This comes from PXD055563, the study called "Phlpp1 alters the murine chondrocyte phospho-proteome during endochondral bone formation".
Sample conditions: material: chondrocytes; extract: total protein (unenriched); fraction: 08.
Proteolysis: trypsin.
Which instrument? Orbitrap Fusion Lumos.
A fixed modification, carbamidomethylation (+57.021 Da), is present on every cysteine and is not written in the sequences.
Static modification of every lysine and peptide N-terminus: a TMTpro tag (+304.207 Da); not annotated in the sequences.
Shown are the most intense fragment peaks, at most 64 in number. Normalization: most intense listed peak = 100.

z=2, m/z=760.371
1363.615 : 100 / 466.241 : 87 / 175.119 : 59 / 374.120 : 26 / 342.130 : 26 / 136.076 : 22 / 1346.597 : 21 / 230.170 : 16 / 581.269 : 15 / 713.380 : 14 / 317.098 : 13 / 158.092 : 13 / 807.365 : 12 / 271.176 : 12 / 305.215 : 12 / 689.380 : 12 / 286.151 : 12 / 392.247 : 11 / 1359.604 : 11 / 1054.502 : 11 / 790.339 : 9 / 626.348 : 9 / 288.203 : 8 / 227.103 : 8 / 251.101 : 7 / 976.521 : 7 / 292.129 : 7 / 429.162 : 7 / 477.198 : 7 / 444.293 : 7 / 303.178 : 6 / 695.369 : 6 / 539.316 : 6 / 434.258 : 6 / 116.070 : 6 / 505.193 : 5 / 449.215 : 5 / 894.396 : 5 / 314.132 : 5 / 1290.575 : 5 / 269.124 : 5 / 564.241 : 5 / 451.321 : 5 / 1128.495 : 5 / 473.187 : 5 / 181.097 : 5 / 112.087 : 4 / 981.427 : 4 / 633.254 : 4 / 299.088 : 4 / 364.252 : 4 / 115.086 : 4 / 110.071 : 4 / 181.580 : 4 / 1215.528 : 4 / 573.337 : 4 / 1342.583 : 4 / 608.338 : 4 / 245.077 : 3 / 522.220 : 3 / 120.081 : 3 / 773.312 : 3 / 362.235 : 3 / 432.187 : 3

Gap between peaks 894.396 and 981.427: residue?
A gap of 87.031 fits serine (S), residue mass 87.032.

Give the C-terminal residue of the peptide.
R, arginine.

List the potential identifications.
SFSSPEDYQR
Chance of being right: 0.99
Other possibilities: n/a

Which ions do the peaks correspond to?
466.241: y(3)
175.119: y(1)
342.130: int. PED
136.076: imm. Y
581.269: y(4)
713.380: b(4)
158.092: y(1)-17
807.365: y(6)
305.215: intact tag
286.151: y(2)-17
392.247: b(1)
1054.502: b(7)
790.339: y(6)-17
626.348: b(3)
227.103: int. PE
292.129: int. YQ
429.162: int. SPED
303.178: y(2)
695.369: b(4)-18
539.316: b(2)
505.193: int. PEDY
449.215: y(3)-17
894.396: y(7)
564.241: y(4)-17
1128.495: y(9)
112.087: imm. R-17
981.427: y(8)
633.254: int. PEDYQ
364.252: a(1)
608.338: b(3)-18
245.077: int. ED
120.081: imm. F